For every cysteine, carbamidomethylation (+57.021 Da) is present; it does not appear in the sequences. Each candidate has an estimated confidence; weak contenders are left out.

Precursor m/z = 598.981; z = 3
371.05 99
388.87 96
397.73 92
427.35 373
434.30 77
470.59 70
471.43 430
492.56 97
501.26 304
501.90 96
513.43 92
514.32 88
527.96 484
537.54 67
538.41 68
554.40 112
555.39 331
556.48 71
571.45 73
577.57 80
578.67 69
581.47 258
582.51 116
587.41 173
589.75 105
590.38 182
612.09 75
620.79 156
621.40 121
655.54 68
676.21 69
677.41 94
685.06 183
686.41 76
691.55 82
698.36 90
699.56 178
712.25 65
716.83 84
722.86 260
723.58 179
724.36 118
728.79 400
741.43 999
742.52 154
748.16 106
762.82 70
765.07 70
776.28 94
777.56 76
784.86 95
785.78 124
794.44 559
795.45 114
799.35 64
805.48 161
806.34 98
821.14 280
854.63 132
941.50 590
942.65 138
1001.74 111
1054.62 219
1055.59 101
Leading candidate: HELLDSVFLWQSGQK(+8) (confidence 99%)
Modifications: a heavy SILAC label on K15
Elemental formula: C76[13C]6H123N19[15N]2O24
Theoretical neutral mass: 1793.9192 Da
Matched intensity: 62%
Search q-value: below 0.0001
Source protein: Uncharacterized protein (NWMN_0711, A0A0H3KF44)
Location: 46-60
Protein's organism: Staphylococcus aureus
Observed mass: 1793.921 Da
Fragment matches: 427.35 is y_4 | 555.39 is y_5 | 741.43 is y_6 | 854.63 is y_7 | 501.26 is y_8(2+) | 765.07 is y_13(2+) | 794.44 is b_7 | 397.73 is b_7(2+) | 941.50 is b_8 | 471.43 is b_8(2+) | 1054.62 is b_9 | 527.96 is b_9(2+) | 620.79 is b_10(2+) | 685.06 is b_11(2+) | 728.79 is b_12(2+) | 821.14 is b_14(2+) | 538.41 is y_5-NH3 | 590.38 is b_5-H2O | 677.41 is b_6-H2O | 388.87 is b_7-H2O(2+) | 556.48 is y_5 iso1 | 742.52 is y_6 iso1 | 795.45 is b_7 iso1 | 942.65 is b_8 iso1 | 1055.59 is b_9 iso1

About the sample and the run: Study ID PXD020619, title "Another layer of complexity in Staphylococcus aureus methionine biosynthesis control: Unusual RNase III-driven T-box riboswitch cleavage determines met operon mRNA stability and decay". Species: Staphylococcus aureus subsp. aureus str. Newman. Peptides were generated by digestion with trypsin. Frag. method: CID. Fragment tolerance: 0.5 m/z.